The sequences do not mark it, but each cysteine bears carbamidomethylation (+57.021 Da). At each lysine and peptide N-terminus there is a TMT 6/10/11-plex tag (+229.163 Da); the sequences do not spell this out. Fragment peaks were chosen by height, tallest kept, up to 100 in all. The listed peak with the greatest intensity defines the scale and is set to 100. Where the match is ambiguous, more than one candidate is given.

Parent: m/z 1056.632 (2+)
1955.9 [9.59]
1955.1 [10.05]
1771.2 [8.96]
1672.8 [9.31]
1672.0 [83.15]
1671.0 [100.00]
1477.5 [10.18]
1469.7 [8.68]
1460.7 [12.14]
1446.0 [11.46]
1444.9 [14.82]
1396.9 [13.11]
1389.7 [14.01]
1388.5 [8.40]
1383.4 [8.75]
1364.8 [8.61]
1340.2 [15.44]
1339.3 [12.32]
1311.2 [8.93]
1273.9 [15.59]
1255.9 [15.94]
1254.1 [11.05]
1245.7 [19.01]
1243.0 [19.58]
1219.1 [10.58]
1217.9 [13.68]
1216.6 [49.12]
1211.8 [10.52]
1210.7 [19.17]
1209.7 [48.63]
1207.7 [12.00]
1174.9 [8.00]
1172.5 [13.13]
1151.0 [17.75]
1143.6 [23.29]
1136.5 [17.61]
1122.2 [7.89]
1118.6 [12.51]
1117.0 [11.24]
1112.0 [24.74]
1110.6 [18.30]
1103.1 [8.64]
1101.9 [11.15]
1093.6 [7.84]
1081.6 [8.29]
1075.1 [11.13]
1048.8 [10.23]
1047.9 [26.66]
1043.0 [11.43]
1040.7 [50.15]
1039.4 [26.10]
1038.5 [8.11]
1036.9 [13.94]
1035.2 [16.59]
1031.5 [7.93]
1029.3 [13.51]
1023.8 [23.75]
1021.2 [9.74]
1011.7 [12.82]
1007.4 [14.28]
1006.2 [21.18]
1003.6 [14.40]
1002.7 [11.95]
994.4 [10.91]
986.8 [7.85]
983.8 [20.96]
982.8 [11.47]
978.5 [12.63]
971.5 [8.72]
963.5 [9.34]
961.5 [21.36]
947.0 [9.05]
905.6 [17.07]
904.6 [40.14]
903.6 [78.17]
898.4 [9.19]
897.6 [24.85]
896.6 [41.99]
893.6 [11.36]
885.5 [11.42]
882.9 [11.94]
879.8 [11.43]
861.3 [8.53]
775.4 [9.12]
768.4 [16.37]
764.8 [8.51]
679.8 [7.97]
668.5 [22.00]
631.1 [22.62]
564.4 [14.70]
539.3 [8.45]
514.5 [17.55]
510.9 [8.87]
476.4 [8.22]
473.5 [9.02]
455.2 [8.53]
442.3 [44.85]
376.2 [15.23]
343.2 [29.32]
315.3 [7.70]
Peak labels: a1 at 315.3; b1 at 343.2; y1 at 376.2; b2 at 442.3; b3 at 539.3; y3 at 564.4; b4 at 668.5; y6-H2O or y14 2+ at 885.5; b6 at 896.6; b6 13C at 897.6; y6 at 903.6; y6 13C at 904.6; y7 at 1002.7; prec-H2O 2+ at 1047.9; b8-NH3 at 1093.6; b8 at 1110.6; b9 at 1209.7; b9 13C at 1210.7; y9 at 1216.6; y11 at 1444.9; y11 13C at 1446.0; y13 at 1671.0; y13 13C at 1672.0
Candidates:
* LVPELDTIVPLESTK - 99%
Elemental formula: C91[13C]8H168N18[15N]2O29
Calculated monoisotopic mass: 2111.2495 Da
Intensity explained: 42%
Backbone bonds with an ion: 9 of 14
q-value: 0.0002
From protein: Propionyl-CoA carboxylase beta chain, mitochondrial (PCCB, P05166)
Protein positions: 298-312
Organism: Homo sapiens
Stretches of unproven order: L5-D6, T7-I8, P10-E12, S13-T14

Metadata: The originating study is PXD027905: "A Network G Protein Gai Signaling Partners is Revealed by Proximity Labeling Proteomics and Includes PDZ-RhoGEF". Sampled organism(s): Homo sapiens. Reduction with DTT, chloroacetamide alkylation, trypsin digestion, C18 desalting, TMT10plex labeling, pooled, high-pH reversed-phase fractionation into 8 fractions; nano-LC C18 50 cm, Orbitrap Fusion, multinotch SPS-MS3 quantitation. Proteolysis was carried out with trypsin. The measurements used Orbitrap Fusion as the mass spectrometer and CID for fragmentation. MS2 resolution: low (0.5 m/z tolerance).